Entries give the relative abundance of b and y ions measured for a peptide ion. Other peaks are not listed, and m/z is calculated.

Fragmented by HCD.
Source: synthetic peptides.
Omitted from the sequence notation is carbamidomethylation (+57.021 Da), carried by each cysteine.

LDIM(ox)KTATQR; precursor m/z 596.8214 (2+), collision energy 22
482.77: 100.0 "y8(2+)"
576.31: 29.0 "y5"
704.40: 18.0 "y6"
540.28: 17.0 "y9(2+)"
426.22: 14.0 "y7(2+)"
489.24: 13.0 "b4"
475.26: 9.0 "y4"
851.44: 7.0 "y7"
175.12: 6.0 "y1"
617.33: 6.0 "b5"
342.20: 5.0 "b3"
404.23: 5.0 "y3"
229.12: 4.0 "b2"
718.38: 4.0 "b6"
789.42: 3.0 "b7"
303.18: 2.0 "y2"
964.52: 1.0 "y8"
1018.52: 1.0 "b9"

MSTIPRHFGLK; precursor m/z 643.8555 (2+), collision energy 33
854.50: 100.0 "y7"
147.11: 38.9 "y1"
514.26: 27.8 "b9(2+)"
320.13: 22.2 "b3"
427.75: 19.4 "y7(2+)"
578.34: 19.4 "y10(2+)"
1068.63: 16.7 "y9"
260.20: 13.9 "y2"
317.22: 13.9 "y3"
570.80: 13.9 "b10(2+)"
1027.51: 13.9 "b9"
1140.60: 13.9 "b10"
1155.66: 13.9 "y10"
219.08: 11.1 "b2"
464.29: 11.1 "y4"
534.82: 11.1 "y9(2+)"
823.42: 11.1 "b7"
484.30: 8.3 "y8(2+)"
967.58: 8.3 "y8"
970.49: 8.3 "b8"
601.35: 5.6 "y5"
686.37: 5.6 "b6"
485.75: 2.8 "b8(2+)"
757.45: 2.8 "y6"

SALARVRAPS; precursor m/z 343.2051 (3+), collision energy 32
435.27: 100.0 "y8(2+)"
470.79: 67.0 "y9(2+)"
203.10: 29.0 "y2"
378.73: 21.0 "y7(2+)"
529.31: 18.0 "y5"
159.08: 12.0 "b2"
430.24: 6.0 "y4"
343.21: 5.0 "y6(2+)"
499.30: 5.0 "b5"
274.14: 4.0 "y3"
377.74: 4.0 "b7(2+)"
461.78: 4.0 "b9(2+)"
106.05: 3.0 "y1"